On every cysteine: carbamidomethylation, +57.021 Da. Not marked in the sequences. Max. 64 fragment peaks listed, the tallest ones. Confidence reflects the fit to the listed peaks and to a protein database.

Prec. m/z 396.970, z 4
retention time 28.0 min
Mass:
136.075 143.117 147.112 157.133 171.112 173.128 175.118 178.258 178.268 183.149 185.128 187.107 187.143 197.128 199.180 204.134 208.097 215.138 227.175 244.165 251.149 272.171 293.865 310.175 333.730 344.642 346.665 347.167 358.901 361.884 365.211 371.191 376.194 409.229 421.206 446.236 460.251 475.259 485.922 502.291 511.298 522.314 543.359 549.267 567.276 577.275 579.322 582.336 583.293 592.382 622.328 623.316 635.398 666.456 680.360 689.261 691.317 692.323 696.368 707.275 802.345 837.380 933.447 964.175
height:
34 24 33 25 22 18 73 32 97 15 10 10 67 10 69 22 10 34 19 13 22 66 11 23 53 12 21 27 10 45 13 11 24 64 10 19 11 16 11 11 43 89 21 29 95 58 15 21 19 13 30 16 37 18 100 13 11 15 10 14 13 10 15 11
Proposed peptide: LQGEHQGSLIIHPR
Confidence in the match: very high
Not ruled out: none found
Calculated mass: 1583.8532 Da
Bond coverage: 8 of 13
Source protein: Protein-tyrosine kinase 2-beta (PTK2B, A0A2I3MDU3)
Residues: 354-367
Neutral mass: 1583.851 Da
Residues whose order the peaks leave open: L1-E4, H5-Q6, G7-S8
Peak identities: y1 +R = 175.118; y2 +P = 272.171; y3 +H = 409.229; y4 +I = 522.314; y5 +I = 635.398; y10++ = 579.322; b6++ = 347.167; b8 +GS = 837.380; y9-NH3++ = 502.291; b9-NH3 = 933.447

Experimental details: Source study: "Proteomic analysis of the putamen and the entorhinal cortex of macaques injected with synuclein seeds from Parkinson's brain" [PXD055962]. Conditions of this sample: organism: Papio (baboon). Proteolysis was carried out with trypsin. The measurements used Orbitrap Fusion Lumos as the mass spectrometer and HCD for fragmentation.